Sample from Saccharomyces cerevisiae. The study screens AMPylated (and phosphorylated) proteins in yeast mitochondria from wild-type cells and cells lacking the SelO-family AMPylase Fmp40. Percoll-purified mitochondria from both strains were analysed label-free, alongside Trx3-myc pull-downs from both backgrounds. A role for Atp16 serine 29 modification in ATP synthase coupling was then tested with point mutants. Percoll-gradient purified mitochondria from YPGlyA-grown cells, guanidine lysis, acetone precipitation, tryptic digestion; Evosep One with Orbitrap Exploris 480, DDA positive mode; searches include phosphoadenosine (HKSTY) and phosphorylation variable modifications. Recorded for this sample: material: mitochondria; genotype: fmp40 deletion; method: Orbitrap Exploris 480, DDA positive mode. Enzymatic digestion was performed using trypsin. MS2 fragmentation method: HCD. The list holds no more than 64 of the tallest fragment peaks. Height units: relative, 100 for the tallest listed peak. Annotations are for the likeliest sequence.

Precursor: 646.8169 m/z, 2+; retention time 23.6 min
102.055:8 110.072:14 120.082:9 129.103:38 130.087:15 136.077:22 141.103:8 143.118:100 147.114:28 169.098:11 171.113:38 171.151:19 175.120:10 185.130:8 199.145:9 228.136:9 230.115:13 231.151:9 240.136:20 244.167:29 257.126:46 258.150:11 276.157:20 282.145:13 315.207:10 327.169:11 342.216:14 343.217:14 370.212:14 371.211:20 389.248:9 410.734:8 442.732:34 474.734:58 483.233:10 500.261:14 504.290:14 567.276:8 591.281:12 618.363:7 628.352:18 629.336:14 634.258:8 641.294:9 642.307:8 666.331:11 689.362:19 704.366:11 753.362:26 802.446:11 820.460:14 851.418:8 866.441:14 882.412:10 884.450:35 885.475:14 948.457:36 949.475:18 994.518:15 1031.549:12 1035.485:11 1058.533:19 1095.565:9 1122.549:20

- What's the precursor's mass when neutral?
  Mass (neutral) 1291.619 Da, computed as (m/z − 1.00728) × 2.

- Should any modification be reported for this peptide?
  Yes, it carries oxidation on M6 and oxidation on M8.

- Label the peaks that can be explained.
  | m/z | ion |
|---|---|
| 102.055 | imm. E |
| 129.103 | y1-H2O |
| 130.087 | y1-NH3 |
| 143.118 | a2 |
| 147.114 | y1 |
| 171.113 | b2 |
| 240.136 | b3-H2O |
| 244.167 | y2 |
| 258.150 | b3 |
| 315.207 | y3 |
| 327.169 | b4-H2O |
| 442.732 | y8-CH4SO++ |
| 474.734 | y8++ |
| 591.281 | y5 |
| 634.258 | PM(+15.99)LM(+15.99)E internal |
| 704.366 | y6 |
| 948.457 | y8 |
| 1035.485 | y9 |

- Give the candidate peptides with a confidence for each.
  GISSPM(+15.99)LM(+15.99)EAPK
Match confidence: very high
Competing matches: n/a

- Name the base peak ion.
  That peak, m/z 143.118, is a2: the first 2 residues (GI), charge 1+, minus CO.

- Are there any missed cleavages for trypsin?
  No missed cleavages.